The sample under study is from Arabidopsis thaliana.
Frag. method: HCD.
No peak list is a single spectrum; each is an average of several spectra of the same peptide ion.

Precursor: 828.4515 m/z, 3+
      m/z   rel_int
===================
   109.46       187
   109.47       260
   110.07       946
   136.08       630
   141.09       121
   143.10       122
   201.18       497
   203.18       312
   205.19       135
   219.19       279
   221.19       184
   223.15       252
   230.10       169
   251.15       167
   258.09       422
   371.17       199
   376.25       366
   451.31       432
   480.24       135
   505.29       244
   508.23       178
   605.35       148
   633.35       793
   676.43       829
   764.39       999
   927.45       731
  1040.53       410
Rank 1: [iTRAQ8plex]-AEGAMYLFPC[Carbamidomethyl]LHLPQK[iTRAQ8plex]
Reliability: confident, 99%
PTMs: an iTRAQ 8-plex tag on the N-terminus, carbamidomethylation on C10 and an iTRAQ 8-plex tag on K16; Formula: C100[13C]14H179N27[15N]2O28S2; Theoretical neutral mass: 2482.3326 Da; Share of listed intensity explained: 78%; Source protein: Alanine aminotransferase 1, mitochondrial (ALAAT1, F4I7I0); Protein positions: 454-469; Protein's organism: Arabidopsis thaliana; Residues whose order the peaks leave open: G3-A4, F8-L13, P14-Q15
Peak assignments: 764.39 = b5, 110.07 = H immonium, 676.43 = y3, 633.35 = b4, 927.45 = b6, 136.08 = Y immonium, 451.31 = y1, 258.09 = PC[Carbamidomethyl] internal, 1040.53 = b7, 376.25 = b1, 223.15 = LH-CO internal, 505.29 = b2, 371.17 = PC[Carbamidomethyl]L internal, 508.23 = PC[Carbamidomethyl]LH internal, 230.10 = PC[Carbamidomethyl]-CO internal, 251.15 = LH internal, 605.35 = a4